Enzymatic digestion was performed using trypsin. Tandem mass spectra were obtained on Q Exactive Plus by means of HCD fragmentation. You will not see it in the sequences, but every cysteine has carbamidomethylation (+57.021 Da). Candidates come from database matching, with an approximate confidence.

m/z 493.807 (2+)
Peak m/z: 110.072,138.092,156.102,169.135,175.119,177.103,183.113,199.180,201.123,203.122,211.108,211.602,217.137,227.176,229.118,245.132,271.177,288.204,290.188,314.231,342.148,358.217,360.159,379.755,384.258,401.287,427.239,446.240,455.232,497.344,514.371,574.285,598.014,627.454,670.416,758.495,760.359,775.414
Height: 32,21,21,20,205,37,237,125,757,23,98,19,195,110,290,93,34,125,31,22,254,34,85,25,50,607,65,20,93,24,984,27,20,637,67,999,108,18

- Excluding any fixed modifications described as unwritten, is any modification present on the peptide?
  None to report.

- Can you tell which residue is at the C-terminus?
  Arginine (R)

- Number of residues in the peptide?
  A total of 8 residues.

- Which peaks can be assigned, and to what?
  {"y1 +R": 175.119, "y2 +I": 288.204, "y3 +L": 401.287, "y4 +I": 514.371, "y5 +L": 627.454, "y5++": 314.231, "y6 +M": 758.495, "y6++": 379.755, "b2 +EV": 229.118, "b3 +M": 360.159, "y2-NH3": 271.177, "y3-NH3": 384.258, "y4-NH3": 497.344, "b2-H2O": 211.108, "b3-H2O": 342.148, "b4-H2O": 455.232, "a2": 201.123, "int. LI-CO": 199.180, "int. ML-CO": 217.137, "int. LI": 227.176, "int. ML": 245.132, "int. MLI": 358.217}

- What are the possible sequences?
  EVMLILIR - 99%

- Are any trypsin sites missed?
  The peptide contains none.

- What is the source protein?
  Splicing factor 3B subunit 1 (SF3B1, O75533), residues 768 to 775.

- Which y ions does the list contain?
  y1, y2, y3, y4, y5 and y6.